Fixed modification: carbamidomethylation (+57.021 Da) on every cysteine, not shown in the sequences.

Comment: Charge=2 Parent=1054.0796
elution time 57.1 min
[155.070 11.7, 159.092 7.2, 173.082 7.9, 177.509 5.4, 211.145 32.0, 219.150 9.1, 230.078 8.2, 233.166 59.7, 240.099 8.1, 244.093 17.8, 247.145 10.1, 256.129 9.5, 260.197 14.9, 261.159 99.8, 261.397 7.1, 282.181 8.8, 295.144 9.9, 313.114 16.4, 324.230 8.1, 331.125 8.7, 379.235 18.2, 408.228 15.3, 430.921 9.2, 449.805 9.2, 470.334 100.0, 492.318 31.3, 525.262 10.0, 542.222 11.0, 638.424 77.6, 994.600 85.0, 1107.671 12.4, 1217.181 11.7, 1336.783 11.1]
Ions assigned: 211.145 (int(LP)), 219.150 (int(FV-CO)), 230.078 (int(ND)), 233.166 (a2), 247.145 (int(FV)), 256.129 (int(PSA)), 260.197 (y2), 261.159 (b2), 282.181 (int(APL)), 295.144 (int(FF)), 313.114 (int(NDT-H2O)), 324.230 (int(PLL)), 331.125 (int(NDT)), 379.235 (int(PAPL)), 408.228 (b3), 470.334 (y4), 492.318 (int(PAPLL)), 638.424 (y6), 994.600 (y10), 1107.671 (y11)
ID: IFFVNDTYLPSATPAPLLK 90%
Elemental formula: C102H155N21O27
Monoisotopic mass: 2106.1401 Da
Precursor error: +2.1 ppm
Share of listed intensity explained: 83%
Cleavages seen: 7 of 18
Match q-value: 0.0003
From protein: Seed linoleate 9S-lipoxygenase (LOX1.4, P24095)
Precursor neutral mass: 2106.145 Da

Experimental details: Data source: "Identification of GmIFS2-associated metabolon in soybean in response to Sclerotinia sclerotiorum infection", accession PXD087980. Origin (species): Glycine max. Conditions of this sample: strain: Williams 82; material: stem; genotype: GmIFS2-YFP transgenic; treatment: Sclerotinia sclerotiorum infection; extract: anti-GFP co-immunoprecipitation. The digest was prepared with trypsin. Source instrument: Q Exactive.